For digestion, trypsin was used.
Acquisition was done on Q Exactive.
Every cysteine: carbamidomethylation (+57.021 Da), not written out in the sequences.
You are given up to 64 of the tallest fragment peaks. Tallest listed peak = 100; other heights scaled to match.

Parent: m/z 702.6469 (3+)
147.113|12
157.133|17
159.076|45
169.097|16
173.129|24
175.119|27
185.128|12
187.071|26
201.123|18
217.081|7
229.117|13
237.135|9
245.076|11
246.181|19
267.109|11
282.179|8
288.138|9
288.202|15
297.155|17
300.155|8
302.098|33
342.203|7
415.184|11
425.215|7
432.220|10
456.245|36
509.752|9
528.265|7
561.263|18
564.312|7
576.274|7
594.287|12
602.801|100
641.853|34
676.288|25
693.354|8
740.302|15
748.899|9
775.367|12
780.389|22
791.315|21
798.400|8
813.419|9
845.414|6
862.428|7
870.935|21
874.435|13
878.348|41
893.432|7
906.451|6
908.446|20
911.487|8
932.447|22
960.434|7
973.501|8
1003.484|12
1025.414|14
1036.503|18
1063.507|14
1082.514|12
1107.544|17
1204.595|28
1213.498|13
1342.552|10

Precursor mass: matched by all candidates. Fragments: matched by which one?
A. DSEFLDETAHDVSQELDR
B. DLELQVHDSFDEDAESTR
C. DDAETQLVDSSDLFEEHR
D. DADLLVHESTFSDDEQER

DADLLVHESTFSDDEQER, option D. Matched b and y ions stand at 1 for A, 2 for B, 2 for C and 15 for D.

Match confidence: 0.99
Fragment ions:
a2 159.076
y1 175.119
b2 187.071
internal-ADL 300.155
b3 302.098
internal-DLL 342.203
b4 415.184
y3 432.220
b5 528.265
y4 561.263
y5 676.288
y12++ 740.302
y6 791.315
y7 878.348
b8 893.432
y16++ 960.434
y8 1025.414
b10-H2O 1063.507
y10 1213.498
Probably mixed in: KPAENVDEQALIDAGVPPDK (3+, m/z 702.70): y1 147.113, y4 456.245, y8 798.400, y9 911.487, b10 1082.514